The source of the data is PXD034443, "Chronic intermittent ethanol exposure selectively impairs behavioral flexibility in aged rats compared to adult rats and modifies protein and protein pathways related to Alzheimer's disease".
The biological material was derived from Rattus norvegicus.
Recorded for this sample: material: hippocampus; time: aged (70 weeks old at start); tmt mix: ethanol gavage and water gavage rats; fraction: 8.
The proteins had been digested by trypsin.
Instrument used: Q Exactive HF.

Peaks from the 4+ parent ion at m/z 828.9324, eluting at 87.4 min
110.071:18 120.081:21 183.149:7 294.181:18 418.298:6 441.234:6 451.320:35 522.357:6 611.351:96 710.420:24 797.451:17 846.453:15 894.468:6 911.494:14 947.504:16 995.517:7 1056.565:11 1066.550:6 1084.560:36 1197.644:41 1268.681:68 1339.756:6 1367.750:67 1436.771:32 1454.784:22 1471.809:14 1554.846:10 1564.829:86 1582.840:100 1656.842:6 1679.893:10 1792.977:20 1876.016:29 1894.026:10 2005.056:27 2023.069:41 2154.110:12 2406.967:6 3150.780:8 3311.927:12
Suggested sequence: (+304.21)-ISPEDTHLAVSQPLTEMFTNSVC(+57.02)K(+304.21)
Estimated probability: 0.99
Mods: a TMTpro tag on the N-terminus, carbamidomethylation on C23 and a TMTpro tag on K24 | Monoisotopic mass: 3311.7027 Da | Precursor error: -0.7 ppm | Explained intensity: 92% | Cleavages seen: 19 of 23 | Source protein: Small glutamine-rich tetratricopeptide repeat-containing protein beta (Sgtb, Q80W98) | Residues: 45-68 | Species: Rattus norvegicus
Fragment matches:
  110.071 imm. H
  120.081 imm. F
  418.298 b1
  441.234 internal-PLTE
  451.320 y1
  611.351 y2
  710.420 y3
  797.451 y4
  846.453 b5
  894.468 y5-NH3
  911.494 y5
  947.504 b6
  995.517 y6-NH3
  1056.565 a7
  1066.550 b7-H2O
  1084.560 b7
  1197.644 b8
  1268.681 b9
  1339.756 a10
  1367.750 b10
  1436.771 b11-H2O
  1454.784 b11
  1554.846 a12
  1564.829 b12-H2O
  1582.840 b12
  1679.893 b13
  1792.977 b14
  1876.016 b15-H2O
  1894.026 b15
  2005.056 b16-H2O
  2023.069 b16
  2154.110 b17